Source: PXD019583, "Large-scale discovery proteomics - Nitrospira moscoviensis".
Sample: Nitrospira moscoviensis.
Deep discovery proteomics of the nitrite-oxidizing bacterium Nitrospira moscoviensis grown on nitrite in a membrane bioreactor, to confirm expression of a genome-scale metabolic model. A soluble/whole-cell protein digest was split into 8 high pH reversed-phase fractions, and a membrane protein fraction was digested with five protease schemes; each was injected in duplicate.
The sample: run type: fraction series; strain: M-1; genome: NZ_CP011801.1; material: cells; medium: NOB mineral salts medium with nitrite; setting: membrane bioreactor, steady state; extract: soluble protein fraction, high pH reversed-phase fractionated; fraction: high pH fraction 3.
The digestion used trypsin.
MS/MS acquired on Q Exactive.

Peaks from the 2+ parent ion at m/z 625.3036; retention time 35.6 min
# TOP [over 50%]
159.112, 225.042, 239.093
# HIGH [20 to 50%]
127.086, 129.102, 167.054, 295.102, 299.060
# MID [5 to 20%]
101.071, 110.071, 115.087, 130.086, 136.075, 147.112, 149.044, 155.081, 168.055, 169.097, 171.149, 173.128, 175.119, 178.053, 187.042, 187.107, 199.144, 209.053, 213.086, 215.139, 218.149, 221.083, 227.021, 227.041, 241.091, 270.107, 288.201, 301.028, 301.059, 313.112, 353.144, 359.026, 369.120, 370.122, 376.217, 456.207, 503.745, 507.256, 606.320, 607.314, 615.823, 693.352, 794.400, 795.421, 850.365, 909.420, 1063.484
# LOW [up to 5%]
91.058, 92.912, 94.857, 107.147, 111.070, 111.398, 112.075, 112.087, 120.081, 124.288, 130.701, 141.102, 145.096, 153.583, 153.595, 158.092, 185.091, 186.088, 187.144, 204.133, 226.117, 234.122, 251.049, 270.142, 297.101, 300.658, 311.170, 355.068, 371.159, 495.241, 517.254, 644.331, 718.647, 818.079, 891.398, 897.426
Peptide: SVGPN(deam)TSVMSAAK (confidence 99%)
Molecular formula: C51H88N14O20S | Monoisotopic mass: 1248.6020 Da | Precursor mass error: -7.5 ppm | Bond coverage: 10 of 12 | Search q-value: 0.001 | From protein: CBS domain-containing protein (NITMOv2_1735, A0A0K2GB32) | Species: Nitrospira moscoviensis
Matched peaks: y1-18 at 129.102, y1-17 at 130.086, y1 at 147.112, a2 at 159.112, b2-18 at 169.097, b2 at 187.107, y2 at 218.149, b3-18 at 226.117, internal GPN(deam) at 270.107, y4 at 376.217, b5 at 456.207, y10(2+) at 503.745, y5 at 507.256, y6 at 606.320, y7 at 693.352, y8 at 794.400, y9 at 909.420